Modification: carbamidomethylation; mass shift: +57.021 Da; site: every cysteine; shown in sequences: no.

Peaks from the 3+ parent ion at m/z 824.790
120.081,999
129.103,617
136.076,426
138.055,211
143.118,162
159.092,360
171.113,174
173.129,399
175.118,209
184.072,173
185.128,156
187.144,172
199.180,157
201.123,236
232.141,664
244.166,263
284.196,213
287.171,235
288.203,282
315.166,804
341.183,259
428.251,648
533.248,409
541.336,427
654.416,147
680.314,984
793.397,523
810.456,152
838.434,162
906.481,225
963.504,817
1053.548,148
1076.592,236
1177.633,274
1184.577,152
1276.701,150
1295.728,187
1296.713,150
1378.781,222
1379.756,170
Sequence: [Carbamyl]-TGLLLLSDPDKVTIGLLFWDGR (confidence 90%)
Modifications: carbamylation on the N-terminus
Formula: C114H182N28O33
Calculated mass: 2471.3424 Da
Backbone bonds with an ion: 14 of 21
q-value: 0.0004
Species: Homo sapiens
Measured neutral mass: 2471.348 Da
Marked peaks:
175.118 → y1
232.141 → y2
533.248 → y4
680.314 → y5
793.397 → y6
906.481 → y7
963.504 → y8
1076.592 → y9
1177.633 → y10
1276.701 → y11
315.166 → b3
428.251 → b4
541.336 → b5
654.416 → b6
1295.728 → b12
184.072 → b2-H2O
1379.756 → b13-NH3
287.171 → a3
143.118 → int. GL-CO
171.113 → int. GL
173.129 → int. LS-CO
201.123 → int. LS
284.196 → int. GLL
341.183 → int. PDK
120.081 → Imm-F
159.092 → Imm-W

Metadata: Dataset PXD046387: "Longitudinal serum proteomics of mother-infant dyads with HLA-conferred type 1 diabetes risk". Material from Homo sapiens was analysed. The sample: material: serum; clinical group: HLA-conferred type 1 diabetes risk; time: time of delivery. Cleaved with trypsin. MS/MS on Q Exactive HF, fragmentation by HCD.